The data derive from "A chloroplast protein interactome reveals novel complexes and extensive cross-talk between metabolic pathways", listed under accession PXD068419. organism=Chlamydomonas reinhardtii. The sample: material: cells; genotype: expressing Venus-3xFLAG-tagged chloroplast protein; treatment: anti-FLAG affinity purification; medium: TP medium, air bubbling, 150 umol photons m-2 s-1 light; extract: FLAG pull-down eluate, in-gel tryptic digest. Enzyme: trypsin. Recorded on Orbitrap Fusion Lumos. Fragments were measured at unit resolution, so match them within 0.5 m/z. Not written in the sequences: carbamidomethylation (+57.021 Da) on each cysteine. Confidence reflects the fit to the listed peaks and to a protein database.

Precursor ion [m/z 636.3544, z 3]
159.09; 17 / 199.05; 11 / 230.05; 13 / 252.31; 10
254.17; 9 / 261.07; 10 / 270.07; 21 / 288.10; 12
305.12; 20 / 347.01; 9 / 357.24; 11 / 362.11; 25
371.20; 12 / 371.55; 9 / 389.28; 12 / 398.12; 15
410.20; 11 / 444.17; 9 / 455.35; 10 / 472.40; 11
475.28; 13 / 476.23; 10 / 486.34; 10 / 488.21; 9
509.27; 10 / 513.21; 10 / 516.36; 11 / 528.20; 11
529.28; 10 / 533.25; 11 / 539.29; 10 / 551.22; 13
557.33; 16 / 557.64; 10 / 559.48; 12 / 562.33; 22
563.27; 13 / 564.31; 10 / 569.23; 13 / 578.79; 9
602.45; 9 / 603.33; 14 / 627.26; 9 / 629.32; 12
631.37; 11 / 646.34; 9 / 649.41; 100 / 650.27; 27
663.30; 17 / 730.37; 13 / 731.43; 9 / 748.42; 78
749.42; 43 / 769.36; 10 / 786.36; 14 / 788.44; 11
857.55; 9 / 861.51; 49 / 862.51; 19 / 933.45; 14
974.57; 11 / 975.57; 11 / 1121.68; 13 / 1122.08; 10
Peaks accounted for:
159.09 → b2
270.07 → b3-H2O
288.10 → b3
305.12 → y3
362.11 → y4
475.28 → y5
539.29 → b6-H2O
557.33 → b6
562.33 → y6
631.37 → y7-H2O
649.41 → y7
650.27 → y7 isotope
730.37 → y8-H2O
748.42 → y8
749.42 → y8 isotope
769.36 → b8-NH3
786.36 → b8
861.51 → y9
862.51 → y9 isotope
933.45 → b9
974.57 → y10
1121.68 → y11
Best match: ASELGVTQFLLVSSLGTGK 0.99
Monoisotopic mass: 1906.0411 Da | Error: +0.1 ppm | Taxon: Chlamydomonas reinhardtii | Residues the ladder does not order: A1-S2, L4-V6, T7-Q8, T17-K19